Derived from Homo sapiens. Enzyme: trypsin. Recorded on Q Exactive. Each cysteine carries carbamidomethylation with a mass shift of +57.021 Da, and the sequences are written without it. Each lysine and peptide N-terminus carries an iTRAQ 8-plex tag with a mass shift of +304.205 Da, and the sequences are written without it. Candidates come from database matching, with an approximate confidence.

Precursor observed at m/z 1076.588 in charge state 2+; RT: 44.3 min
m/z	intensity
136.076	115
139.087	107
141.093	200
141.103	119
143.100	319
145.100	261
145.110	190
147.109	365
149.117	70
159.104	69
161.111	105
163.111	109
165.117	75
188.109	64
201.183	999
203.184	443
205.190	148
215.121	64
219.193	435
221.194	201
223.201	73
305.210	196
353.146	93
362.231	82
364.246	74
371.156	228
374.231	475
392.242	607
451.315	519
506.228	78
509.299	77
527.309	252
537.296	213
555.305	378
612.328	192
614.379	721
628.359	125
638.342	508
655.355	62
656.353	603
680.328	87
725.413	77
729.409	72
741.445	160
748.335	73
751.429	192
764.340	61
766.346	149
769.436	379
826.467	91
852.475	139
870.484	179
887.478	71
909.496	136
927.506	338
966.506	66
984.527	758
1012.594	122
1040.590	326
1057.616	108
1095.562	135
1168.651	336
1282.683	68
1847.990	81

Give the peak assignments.
451.315 is y(1); 614.379 is y(2); 729.409 is y(3); 887.478 is y(5); 984.527 is y(6); 1282.683 is y(9); 392.242 is b(1); 555.305 is b(2); 656.353 is b(3); 769.436 is b(4); 870.484 is b(5); 927.506 is b(6); 1040.590 is b(7); 1168.651 is b(8); 1095.562 is y(7)-NH3; 537.296 is b(2)-H2O; 638.342 is b(3)-H2O; 751.429 is b(4)-H2O; 852.475 is b(5)-H2O; 909.496 is b(6)-H2O; 364.246 is a(1); 527.309 is a(2); 628.359 is a(3); 741.445 is a(4); 1012.594 is a(7); 371.156 is int PGTD; 136.076 is immonium Y; 305.210 is tag ion

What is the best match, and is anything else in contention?
SYTITGLQPGTDYK
Assignment confidence: 99%
Next best: none in contention